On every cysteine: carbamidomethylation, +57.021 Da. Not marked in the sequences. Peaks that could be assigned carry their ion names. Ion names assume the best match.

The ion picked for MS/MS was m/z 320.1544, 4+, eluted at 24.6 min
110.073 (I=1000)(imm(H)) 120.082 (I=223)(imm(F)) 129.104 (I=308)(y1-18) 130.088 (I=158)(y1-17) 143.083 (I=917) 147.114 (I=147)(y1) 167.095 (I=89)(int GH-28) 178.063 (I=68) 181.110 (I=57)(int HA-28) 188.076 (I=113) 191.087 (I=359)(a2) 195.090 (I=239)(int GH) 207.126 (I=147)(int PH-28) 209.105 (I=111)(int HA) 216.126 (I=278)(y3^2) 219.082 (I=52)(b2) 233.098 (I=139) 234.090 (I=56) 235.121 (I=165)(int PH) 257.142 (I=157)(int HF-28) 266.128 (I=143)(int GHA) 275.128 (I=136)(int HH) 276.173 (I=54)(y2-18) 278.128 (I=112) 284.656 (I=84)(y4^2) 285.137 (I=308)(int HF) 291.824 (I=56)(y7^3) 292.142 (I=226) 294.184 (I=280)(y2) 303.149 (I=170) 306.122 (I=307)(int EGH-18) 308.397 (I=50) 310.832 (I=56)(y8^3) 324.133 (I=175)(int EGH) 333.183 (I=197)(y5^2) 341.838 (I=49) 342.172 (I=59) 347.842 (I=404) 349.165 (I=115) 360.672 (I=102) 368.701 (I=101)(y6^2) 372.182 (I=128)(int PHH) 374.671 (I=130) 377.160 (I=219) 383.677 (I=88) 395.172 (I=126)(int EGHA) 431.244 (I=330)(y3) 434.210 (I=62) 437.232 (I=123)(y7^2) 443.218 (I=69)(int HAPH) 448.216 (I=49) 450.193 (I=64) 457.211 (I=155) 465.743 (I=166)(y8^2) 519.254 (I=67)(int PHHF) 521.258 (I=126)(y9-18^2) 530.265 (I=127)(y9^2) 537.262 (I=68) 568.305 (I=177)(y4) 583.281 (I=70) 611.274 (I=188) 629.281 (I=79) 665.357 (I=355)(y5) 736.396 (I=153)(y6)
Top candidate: SMEGHAPHHFK, 99%
Mods: none
Theoretical neutral mass: 1276.5771 Da
Error: +8.9 ppm
Bonds covered: 9 of 10
Organism: Homo sapiens
Stretches of unproven order: S1-M2

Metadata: Origin (species): Homo sapiens. Proteolysis was carried out with trypsin. For these spectra the fragmentation method was HCD.